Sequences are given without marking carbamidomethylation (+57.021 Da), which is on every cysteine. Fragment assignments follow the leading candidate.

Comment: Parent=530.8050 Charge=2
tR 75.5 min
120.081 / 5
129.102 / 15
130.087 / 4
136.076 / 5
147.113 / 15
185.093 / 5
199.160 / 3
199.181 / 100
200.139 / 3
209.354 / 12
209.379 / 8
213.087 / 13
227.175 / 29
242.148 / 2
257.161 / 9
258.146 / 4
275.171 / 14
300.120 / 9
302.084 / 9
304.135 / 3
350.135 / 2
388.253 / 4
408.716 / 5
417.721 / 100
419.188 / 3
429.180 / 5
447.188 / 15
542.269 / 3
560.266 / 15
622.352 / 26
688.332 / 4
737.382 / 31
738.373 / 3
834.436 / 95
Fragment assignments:
y1 +K: 147.113
y2 +Q: 275.171
y3 +I: 388.253
y5 +SF: 622.352
y6 +D: 737.382
y7 +P: 834.436
y7²⁺: 417.721
b2 +LL: 227.175
y1-H2O: 129.102
y1-NH3: 130.087
y2-H2O: 257.161
y2-NH3: 258.146
y7-H2O²⁺: 408.716
a2: 199.181
int. PD-CO: 185.093
int. PD: 213.087
int. IQ: 242.148
int. PDS: 300.120
int. DSF: 350.135
int. PDSF: 447.188
int. PDSFIQ: 688.332
F immonium: 120.081
Match: LLPDSFIQK (99%)
Mods: none; Calculated monoisotopic mass: 1059.5964 Da; Error: -0.9 ppm; Backbone bonds with an ion: 6 of 8; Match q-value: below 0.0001; Neutral mass: 1059.595 Da; Order not fixed by the main ion series: S5-F6

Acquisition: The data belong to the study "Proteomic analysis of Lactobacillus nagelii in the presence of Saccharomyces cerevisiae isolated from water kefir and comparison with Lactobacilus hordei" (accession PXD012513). The sample: organism: Liquorilactobacillus hordei; strain: TMW 1.1822; material: whole culture cells; treatment: none (single culture); time: 10 hour; medium: water kefir medium. The sample was digested using trypsin. The instrument in this experiment was Q Exactive HF; ions were fragmented by HCD.